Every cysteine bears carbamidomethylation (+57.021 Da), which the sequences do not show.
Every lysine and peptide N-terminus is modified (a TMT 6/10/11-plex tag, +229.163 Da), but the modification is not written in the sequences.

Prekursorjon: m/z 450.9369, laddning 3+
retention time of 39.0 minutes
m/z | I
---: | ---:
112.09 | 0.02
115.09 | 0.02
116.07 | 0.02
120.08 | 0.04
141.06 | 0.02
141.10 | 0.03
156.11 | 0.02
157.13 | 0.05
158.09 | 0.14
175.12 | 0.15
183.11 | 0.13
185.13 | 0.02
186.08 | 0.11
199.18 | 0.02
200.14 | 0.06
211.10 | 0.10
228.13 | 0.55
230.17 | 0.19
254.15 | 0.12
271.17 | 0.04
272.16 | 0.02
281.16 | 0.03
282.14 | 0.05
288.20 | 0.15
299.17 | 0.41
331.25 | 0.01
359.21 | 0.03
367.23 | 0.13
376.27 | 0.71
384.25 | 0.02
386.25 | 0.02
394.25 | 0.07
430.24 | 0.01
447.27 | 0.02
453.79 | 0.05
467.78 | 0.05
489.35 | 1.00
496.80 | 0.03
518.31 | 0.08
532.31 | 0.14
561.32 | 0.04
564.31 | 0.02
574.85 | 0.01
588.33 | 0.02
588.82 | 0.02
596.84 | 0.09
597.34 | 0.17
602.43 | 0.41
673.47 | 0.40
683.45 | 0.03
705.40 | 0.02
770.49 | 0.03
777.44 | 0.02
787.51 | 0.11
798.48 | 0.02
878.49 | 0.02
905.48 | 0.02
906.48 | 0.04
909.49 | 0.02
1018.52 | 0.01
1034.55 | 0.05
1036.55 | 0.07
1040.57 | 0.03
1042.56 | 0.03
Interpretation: EAKFELR
Probability: 0.99
Formula: C56[13C]8H105N13[15N]2O16
Calculated monoisotopic mass: 1349.8073 Da
Share of listed intensity explained: 17%
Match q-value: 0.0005
Source protein: PALM2-AKAP2 fusion protein (Pakap, O54931)
Location: 372-378
Organism: Mus musculus
Precursor neutral mass: 1349.789 Da
Residues the ladder does not order: none
Labelled peaks:
* 112.09 = immonium R-NH3
* 120.08 = immonium F
* 158.09 = y1-NH3
* 175.12 = y1
* 230.17 = whole tag
* 271.17 = y2-NH3
* 288.20 = y2
* 359.21 = b1
* 394.25 = b3^2
* 430.24 = b2
* 467.78 = b4^2
* 496.80 = y6^2
* 532.31 = b5^2
* 564.31 = y4

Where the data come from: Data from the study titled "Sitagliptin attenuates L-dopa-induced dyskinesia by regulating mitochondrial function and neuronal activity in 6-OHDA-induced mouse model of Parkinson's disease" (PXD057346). The sample under study is from Mus musculus. Experimental condition: run type: fraction series; material: striatum; mixed conditions: vehicle + L-dopa and sitagliptin + L-dopa; fraction: fraction 01. The peptides result from digestion with trypsin. Acquisition details: instrument Orbitrap Exploris 240, fragmentation HCD.